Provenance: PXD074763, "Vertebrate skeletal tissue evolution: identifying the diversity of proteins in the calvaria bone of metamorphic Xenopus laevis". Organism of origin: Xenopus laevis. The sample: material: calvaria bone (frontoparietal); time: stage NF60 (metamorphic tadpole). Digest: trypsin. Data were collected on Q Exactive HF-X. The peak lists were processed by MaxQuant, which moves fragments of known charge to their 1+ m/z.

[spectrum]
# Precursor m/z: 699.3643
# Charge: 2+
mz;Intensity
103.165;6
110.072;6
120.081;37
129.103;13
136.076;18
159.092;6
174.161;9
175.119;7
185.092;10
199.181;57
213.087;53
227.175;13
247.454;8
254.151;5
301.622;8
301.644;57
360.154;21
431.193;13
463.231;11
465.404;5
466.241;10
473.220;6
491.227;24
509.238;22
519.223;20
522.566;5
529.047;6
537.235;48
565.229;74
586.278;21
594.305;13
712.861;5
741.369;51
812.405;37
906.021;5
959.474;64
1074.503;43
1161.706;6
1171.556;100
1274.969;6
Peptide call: IIPDFAFQSFGR
Estimated probability: 0.99
PTMs: none | Molecular formula: C67H96N16O17 | Calculated mass: 1396.7139 Da | Mass error: +0.1 ppm | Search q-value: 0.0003 | Protein match: Chondroadherin (chad.L, A0A1L8EU97) | Residues: 234-245 | Measured neutral mass: 1396.714 Da | Residues whose order the peaks leave open: S9-G11
Peaks accounted for: y1 at 175.119; y4 at 466.241; y5 at 594.305; y6 at 741.369; y7 at 812.405; y8 at 959.474; y9 at 1074.503; y10 at 1171.556; y10++ at 586.278; b2 at 227.175; a2 at 199.181; int(PD-CO) at 185.092; int(PD) at 213.087; int(PDF) at 360.154; int(PDFA) at 431.193; Imm-F at 120.081